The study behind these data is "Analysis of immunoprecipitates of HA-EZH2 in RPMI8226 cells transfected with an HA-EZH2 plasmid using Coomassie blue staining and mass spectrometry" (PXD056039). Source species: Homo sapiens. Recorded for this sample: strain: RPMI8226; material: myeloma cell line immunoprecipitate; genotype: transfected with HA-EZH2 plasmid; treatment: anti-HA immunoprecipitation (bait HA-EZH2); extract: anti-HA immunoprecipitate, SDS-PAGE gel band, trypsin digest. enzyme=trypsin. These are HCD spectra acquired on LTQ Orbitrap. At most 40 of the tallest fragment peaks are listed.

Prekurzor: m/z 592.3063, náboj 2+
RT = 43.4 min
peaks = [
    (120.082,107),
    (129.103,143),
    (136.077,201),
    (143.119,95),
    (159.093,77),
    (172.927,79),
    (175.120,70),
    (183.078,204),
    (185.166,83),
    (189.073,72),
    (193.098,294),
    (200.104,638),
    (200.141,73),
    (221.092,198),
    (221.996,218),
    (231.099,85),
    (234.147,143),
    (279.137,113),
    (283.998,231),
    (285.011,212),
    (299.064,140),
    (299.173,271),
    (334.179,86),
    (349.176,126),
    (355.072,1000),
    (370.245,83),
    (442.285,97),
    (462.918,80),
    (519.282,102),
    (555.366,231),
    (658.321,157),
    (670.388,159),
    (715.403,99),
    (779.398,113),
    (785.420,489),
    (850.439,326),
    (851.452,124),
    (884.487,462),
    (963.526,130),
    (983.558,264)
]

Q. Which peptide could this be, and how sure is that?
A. GYIAM[+15.9949]LAVDSK (99%)

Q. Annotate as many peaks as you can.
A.
129.10 y1-H2O
136.08 Y immonium
193.10 a2
221.09 b2
234.15 y2
334.18 b3
349.18 y3
519.28 y5
715.40 y7-CH4SO
779.40 y7
850.44 y8
963.53 y9

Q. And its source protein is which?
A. N-alpha-acetyltransferase 30 (NAA30, Q147X3), residues 282 to 292.

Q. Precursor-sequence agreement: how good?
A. Using the theoretical m/z of 592.3050, one obtains an error of +2.2 ppm.

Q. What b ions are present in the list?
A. b2 and b3.